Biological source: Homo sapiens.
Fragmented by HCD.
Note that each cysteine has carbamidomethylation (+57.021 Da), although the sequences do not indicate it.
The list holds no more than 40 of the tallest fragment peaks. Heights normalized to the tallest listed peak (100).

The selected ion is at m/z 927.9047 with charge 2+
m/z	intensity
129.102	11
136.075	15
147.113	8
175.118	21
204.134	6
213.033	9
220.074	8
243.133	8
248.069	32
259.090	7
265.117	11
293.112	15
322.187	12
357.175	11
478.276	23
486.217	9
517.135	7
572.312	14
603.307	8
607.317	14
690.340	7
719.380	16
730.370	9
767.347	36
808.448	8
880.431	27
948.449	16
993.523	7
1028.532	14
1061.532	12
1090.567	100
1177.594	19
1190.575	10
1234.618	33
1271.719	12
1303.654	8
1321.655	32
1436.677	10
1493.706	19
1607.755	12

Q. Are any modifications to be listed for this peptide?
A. None to report.

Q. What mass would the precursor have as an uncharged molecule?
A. Multiplying (m/z − 1.00728) by 2 gives a neutral mass of 1853.795 Da.

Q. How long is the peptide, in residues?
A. 17 amino acid residues.

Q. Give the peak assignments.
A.
ion	m/z
y1+	175.118
y2+	322.187
y4+	478.276
y5+	607.317
y6+	767.347
y7+	880.431
y8+	993.523
y9+	1090.567
y10+	1177.594
y11+	1234.618
y12+	1321.655
y13+	1436.677
y14+	1493.706
y15+	1607.755
b2+	248.069
y12-H2O+	1303.654
b5-NH3+	517.135
a2+	220.074

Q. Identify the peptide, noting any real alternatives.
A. SCNGDSGSPLLCEGVFR
ID confidence: secure
Close rivals: none in contention